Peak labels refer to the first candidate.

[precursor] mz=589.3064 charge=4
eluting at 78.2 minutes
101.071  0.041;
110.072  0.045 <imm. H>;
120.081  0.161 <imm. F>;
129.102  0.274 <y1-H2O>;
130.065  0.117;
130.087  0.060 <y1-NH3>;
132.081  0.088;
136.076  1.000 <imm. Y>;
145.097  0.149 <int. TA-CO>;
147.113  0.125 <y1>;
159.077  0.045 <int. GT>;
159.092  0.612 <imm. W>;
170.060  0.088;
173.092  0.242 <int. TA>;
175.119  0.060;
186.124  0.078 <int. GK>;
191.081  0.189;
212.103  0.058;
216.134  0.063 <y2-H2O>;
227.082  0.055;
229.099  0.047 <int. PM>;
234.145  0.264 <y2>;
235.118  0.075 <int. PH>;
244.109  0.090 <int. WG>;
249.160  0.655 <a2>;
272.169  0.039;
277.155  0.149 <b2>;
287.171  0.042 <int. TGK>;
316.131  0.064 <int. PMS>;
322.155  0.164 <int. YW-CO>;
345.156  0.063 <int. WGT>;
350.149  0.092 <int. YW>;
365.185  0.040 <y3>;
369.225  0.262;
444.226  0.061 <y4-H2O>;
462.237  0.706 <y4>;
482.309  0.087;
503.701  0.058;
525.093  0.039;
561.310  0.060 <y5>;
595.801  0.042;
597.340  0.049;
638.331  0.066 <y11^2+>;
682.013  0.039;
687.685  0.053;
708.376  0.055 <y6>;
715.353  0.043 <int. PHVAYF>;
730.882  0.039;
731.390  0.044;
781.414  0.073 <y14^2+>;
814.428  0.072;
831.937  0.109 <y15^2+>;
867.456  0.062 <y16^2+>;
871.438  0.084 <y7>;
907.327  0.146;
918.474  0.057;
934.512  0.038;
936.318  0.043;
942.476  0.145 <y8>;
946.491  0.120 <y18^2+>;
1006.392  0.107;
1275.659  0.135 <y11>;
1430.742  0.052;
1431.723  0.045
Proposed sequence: IYWGTATTGKPHVAYFVPMSK
Reliability: very high
Other contenders: nothing close
Mods: none; Elemental formula: C112H164N26O28S; Theoretical neutral mass: 2353.1929 Da; Cleavages seen: 14 of 20; Protein match: Tyrosine--tRNA ligase, cytoplasmic (YARS1, P54577); Protein positions: 38-58; Measured neutral mass: 2353.196 Da; Residues the ladder does not order: I1-Y2, G4-T5, T8-K10, P11-V13

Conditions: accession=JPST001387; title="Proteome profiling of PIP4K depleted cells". The sample analysed here came from Homo sapiens. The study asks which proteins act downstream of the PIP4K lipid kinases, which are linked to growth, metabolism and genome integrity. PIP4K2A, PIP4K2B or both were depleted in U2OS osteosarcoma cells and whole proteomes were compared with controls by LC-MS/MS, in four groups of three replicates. Recorded for this sample: strain: U2OS; material: cells. Digest: trypsin. Which instrument? Q Exactive.